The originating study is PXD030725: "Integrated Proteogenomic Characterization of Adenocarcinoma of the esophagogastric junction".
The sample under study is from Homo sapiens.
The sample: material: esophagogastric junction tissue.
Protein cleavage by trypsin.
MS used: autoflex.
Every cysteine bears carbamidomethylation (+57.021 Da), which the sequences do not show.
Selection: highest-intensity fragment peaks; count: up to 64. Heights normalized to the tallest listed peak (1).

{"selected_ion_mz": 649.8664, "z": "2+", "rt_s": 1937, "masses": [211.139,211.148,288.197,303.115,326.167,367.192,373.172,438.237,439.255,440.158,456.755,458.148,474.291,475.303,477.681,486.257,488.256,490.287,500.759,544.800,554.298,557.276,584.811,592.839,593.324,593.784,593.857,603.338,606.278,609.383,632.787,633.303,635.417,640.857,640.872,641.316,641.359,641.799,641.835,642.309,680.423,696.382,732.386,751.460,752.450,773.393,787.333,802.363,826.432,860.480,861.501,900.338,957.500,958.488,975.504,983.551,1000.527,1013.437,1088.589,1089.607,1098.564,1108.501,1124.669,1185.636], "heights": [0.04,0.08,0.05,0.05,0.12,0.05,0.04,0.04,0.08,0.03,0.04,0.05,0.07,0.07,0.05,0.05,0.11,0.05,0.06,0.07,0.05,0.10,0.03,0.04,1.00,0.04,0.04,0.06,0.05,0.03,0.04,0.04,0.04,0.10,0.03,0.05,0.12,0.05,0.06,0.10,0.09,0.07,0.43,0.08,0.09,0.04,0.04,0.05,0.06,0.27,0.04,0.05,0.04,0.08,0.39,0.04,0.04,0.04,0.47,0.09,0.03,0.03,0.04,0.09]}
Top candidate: LPIDKEEVSLR
Match probability: 0.99
PTMs: none; Formula: C57H99N15O19; Calculated mass: 1297.7242 Da; Mass error: -4.6 ppm; Explained intensity: 64%; Backbone bonds with an ion: 7 of 10; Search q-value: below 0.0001; Protein's organism: Homo sapiens
Marked peaks: b2 = 211.148 | y2 = 288.197 | int PID = 326.167 | int DKE = 373.172 | b4 = 439.255 | int IDKE = 486.257 | y8 2+ = 488.256 | y9 2+ = 544.800 | b10-NH3 2+ = 554.298 | y10-NH3 2+ = 584.811 | y10 2+ = 593.324 | y5 = 603.338 | parent-H2O 2+ = 640.857 | parent-NH3 2+ = 641.359 | b6 = 696.382 | y6 = 732.386 | y7 = 860.480 | y8-H2O = 957.500 | y8-NH3 = 958.488 | y8 = 975.504 | y9 = 1088.589 | y10 = 1185.636